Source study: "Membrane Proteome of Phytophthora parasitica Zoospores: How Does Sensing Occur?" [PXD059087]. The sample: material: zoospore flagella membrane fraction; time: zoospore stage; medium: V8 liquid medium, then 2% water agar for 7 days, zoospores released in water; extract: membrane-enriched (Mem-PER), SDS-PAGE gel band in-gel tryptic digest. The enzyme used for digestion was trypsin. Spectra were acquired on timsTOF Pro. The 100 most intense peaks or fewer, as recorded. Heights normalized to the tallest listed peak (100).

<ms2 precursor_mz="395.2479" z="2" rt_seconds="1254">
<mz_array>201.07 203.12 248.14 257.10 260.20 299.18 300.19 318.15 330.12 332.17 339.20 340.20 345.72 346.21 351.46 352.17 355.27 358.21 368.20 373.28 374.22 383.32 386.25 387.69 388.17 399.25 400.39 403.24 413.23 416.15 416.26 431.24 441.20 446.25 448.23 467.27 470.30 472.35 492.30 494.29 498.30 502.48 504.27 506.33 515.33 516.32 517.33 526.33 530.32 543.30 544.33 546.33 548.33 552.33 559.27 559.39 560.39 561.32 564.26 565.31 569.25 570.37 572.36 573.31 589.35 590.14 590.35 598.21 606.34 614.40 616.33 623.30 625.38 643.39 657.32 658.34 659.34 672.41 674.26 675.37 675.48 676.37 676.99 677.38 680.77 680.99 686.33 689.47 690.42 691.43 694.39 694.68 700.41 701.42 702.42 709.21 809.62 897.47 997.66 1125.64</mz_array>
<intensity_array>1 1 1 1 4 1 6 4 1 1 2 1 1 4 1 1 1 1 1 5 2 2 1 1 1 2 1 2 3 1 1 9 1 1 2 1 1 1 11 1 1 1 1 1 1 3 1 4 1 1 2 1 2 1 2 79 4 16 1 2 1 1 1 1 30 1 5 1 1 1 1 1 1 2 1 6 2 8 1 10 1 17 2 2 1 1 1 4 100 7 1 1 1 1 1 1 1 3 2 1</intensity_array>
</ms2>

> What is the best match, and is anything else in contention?
VMSVLIK (99%)

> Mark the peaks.
- a2, 203.12
- y2, 260.20
- int. SVL, 300.19
- b3, 318.15
- y6²⁺, 345.72
- y3, 373.28
- precursor-H2O²⁺, 386.25
- int. MSVL, 431.24
- y4, 472.35
- y5, 559.39
- y5 13C, 560.39
- b6-H2O, 625.38
- b6, 643.39
- y6-H2O, 672.41
- y6, 690.42
- y6 13C, 691.43

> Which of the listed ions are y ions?
y2, y3, y4, y5 and y6.

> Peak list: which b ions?
b3 and b6.

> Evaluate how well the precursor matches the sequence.
Using the theoretical m/z of 395.2488, one obtains an error of -2.2 ppm.

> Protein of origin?
Chaperone DnaK (L914_12565, W2N1C1), residues 626 to 632 (shared; other genes: 4).